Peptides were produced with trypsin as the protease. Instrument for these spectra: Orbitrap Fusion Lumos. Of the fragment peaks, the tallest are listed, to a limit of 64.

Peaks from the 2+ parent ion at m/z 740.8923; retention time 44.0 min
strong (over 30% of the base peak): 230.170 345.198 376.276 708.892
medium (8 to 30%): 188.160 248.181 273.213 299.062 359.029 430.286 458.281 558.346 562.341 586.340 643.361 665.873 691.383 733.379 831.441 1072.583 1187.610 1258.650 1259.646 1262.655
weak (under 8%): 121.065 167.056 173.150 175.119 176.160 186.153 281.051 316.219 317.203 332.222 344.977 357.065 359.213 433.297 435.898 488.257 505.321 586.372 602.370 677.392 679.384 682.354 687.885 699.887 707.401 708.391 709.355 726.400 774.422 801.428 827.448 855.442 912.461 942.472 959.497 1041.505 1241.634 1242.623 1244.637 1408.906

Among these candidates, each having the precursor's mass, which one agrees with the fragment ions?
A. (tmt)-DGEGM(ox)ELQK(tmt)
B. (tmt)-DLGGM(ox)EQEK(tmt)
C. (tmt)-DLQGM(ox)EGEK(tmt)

C, which is (tmt)-DLQGM(ox)EGEK(tmt). A count of matched b and y ions gives 2 for A, 4 for B and 8 for C.

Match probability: 99%
Peaks accounted for:
cleaved tag: 230.170
a1: 317.203
b1: 345.198
y1: 376.276
a2: 430.286
b2: 458.281
y2: 505.321
a3: 558.346
y3: 562.341
b3: 586.340
b4: 643.361
y4: 691.383
precursor-CH4SO^2: 708.892
b5-CH4SO: 726.400
y5-CH4SO: 774.422
y6-CH4SO: 831.441
b6-CH4SO: 855.442
b7-CH4SO: 912.461
y7-CH4SO: 959.497
b8-CH4SO: 1041.505
y8-CH4SO: 1072.583